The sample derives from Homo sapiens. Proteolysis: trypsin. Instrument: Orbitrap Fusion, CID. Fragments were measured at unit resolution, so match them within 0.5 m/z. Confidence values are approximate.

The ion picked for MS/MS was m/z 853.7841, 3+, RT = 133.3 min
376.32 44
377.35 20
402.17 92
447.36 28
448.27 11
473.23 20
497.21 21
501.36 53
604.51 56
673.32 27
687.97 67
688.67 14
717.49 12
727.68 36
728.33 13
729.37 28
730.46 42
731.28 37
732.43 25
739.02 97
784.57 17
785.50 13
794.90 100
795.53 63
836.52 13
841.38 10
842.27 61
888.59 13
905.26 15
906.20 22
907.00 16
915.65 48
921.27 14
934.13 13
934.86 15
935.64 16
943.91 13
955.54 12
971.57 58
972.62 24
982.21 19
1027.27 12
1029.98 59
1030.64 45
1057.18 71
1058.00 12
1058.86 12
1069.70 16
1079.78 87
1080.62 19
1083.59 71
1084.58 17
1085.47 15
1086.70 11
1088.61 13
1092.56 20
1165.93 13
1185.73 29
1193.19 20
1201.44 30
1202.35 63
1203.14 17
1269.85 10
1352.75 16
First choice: [TMT6plex]-GDVPSVGLEGPDVDLQGPEAK[TMT6plex] + a sodium ion in place of a proton (+21.982 Da) (site open) [0.90]
Species: Homo sapiens
Precursor neutral mass: 2558.330 Da
Explained peaks: 794.90 [b14(2+)], 739.02 [y12(2+)], 402.17 [b2], 1079.78 [y19(2+)], 1083.59 [b9], 1057.18 [b19(2+)], 1029.98 [y18(2+)], 971.57 [y7], 604.51 [y9(2+)], 501.36 [b3], 915.65 [b16(2+)], 376.32 [y1], 730.46 [y5], 447.36 [y2], 673.32 [y4], 972.62 [y7 iso1], 1092.56 [b20(2+)], 473.23 [a3], 784.57 [b6], 1084.58 [b9 iso1], 1352.75 [b12], 943.91 [b17(2+)], 888.59 [y15(2+)], 717.49 [b13-H2O(2+)], 448.27 [y2 iso1], 841.38 [b7]